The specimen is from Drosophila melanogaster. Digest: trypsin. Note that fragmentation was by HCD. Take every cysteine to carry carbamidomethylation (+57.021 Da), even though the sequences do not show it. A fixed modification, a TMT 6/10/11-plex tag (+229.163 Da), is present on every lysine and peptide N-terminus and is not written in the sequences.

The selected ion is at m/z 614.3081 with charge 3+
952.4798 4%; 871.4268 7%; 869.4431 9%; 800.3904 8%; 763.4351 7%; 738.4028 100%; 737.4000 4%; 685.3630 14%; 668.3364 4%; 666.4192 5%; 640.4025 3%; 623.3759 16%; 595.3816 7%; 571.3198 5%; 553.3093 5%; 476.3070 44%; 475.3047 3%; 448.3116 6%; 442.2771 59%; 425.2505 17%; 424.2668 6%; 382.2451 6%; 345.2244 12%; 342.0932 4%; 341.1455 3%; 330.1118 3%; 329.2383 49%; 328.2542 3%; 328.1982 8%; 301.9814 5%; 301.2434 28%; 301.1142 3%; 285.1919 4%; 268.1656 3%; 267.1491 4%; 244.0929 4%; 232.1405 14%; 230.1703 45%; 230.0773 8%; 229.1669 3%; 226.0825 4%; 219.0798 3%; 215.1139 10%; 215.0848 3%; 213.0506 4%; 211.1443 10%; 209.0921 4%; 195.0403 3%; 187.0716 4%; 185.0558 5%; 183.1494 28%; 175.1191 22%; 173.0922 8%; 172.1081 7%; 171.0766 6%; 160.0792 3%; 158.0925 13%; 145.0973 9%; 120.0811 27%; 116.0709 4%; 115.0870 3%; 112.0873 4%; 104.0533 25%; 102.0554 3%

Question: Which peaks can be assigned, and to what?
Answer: y1 175.12, y2 232.14, y3 345.22, y4 442.28, y5 571.32, y6 685.36, y7 800.39, y8 871.43, b1 329.24, b2 476.31, b3 623.38, b4 738.40, b5 869.44, y1-NH3 158.09, y2-NH3 215.11, y3-NH3 328.20, y4-H2O 424.27, y4-NH3 425.25, y5-H2O 553.31, y6-NH3 668.34, b6-H2O 952.48, a1 301.24, a2 448.31, a3 595.38, internal TA-CO 145.10, internal TA 173.09, internal PL-CO 183.15, internal AD 187.07, internal PL 211.14, internal NE-H2O 226.08, internal DN 230.08, internal NE 244.09, internal PLG 268.17, internal ADN 301.11, internal NEP 341.15, imm. E 102.06, imm. M 104.05, imm. R-NH3 112.09, imm. F 120.08, intact tag 230.17

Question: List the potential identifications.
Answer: VFFDMTADNEPLGR
Match confidence: almost certain, 99%

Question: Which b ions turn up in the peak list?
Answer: b1, b2, b3, b4 and b5.

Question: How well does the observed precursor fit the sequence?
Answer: Referenced to the computed m/z of 614.3082, the error is -0.2 ppm.

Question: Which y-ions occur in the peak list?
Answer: y1, y2, y3, y4, y5, y6, y7 and y8.